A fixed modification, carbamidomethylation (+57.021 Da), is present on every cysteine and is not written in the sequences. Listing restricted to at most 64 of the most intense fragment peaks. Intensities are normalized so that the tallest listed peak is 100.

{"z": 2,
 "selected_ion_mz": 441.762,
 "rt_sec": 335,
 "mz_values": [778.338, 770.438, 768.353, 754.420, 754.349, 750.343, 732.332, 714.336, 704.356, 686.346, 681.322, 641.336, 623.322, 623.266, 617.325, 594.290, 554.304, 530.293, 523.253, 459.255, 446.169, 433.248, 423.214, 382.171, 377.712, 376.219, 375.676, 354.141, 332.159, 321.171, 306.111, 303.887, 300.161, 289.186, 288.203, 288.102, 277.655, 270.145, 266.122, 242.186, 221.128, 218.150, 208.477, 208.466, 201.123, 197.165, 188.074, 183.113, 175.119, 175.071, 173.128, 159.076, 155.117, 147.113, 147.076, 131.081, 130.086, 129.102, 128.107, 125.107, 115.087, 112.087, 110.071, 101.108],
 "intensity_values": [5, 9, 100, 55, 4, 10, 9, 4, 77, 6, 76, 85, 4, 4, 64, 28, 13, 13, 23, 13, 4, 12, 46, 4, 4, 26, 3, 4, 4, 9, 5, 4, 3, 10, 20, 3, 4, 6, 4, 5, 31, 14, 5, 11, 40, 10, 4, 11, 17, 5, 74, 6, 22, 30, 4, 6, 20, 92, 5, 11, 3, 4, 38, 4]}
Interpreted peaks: 175.119 (y1 +R), 288.203 (y2 +I), 554.304 (y4 +HE), 277.655 (y4++), 641.336 (y5 +S), 321.171 (y5++), 754.420 (y6 +L), 377.712 (y6++), 242.186 (b2 +KL), 623.322 (y5-H2O), 101.108 (a1), 433.248 (prec-NH3++), 354.141 (internal SHE), 110.071 (immonium H), 112.087 (immonium R-NH3)
Matches:
  KLSHEIR (prob. 95%)
Mods: none; Theoretical neutral mass: 881.5083 Da; From protein: Myomesin-3 (MYOM3, Q5VTT5); Residues: 996-1002; Order not fixed by the main ion series: H4-E5

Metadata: The sample was prepared from Homo sapiens. Recorded for this sample: material: right atrium biopsy; clinical group: mitral valve regurgitation; fraction: 7. Proteolysis was carried out with trypsin. The instrument was Q Exactive, and the fragmentation method was HCD.